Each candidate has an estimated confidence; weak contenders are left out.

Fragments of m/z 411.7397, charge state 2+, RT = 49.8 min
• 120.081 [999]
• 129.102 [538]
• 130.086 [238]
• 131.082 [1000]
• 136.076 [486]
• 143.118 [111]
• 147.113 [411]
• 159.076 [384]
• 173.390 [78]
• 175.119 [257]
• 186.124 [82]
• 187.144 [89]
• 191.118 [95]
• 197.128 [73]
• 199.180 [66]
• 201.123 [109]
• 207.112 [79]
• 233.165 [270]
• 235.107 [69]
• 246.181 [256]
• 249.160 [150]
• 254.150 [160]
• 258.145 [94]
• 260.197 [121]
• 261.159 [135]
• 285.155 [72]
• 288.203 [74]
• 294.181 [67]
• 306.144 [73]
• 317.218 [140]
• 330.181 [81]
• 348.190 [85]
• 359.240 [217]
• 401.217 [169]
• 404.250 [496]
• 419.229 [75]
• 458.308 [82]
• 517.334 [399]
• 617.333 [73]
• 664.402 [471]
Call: SAFLSAVK (99%)
Molecular formula: C38H63N9O11
Precursor mass error: +0.2 ppm
Bonds covered: 6 of 7
Residues the ladder does not order: S1-A2
Peaks accounted for: a2 = 131.082, F immonium = 120.081, y1-18 = 129.102, y4 = 404.250, y6 = 664.402, y1 = 147.113, y5 = 517.334, b2 = 159.076, FL-28 internal = 233.165, y2 = 246.181, y1-17 = 130.086, b4-18 = 401.217, y3 = 317.218, FL internal = 261.159, LS internal = 201.123, SAV internal = 258.145, FLS internal = 348.190, FLS-18 internal = 330.181, b4 = 419.229, b3 = 306.144

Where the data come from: Sample details: organism: human gut microbiota; material: fecal microbes (stool). Protein cleavage by trypsin. Measured on Orbitrap Fusion (HCD).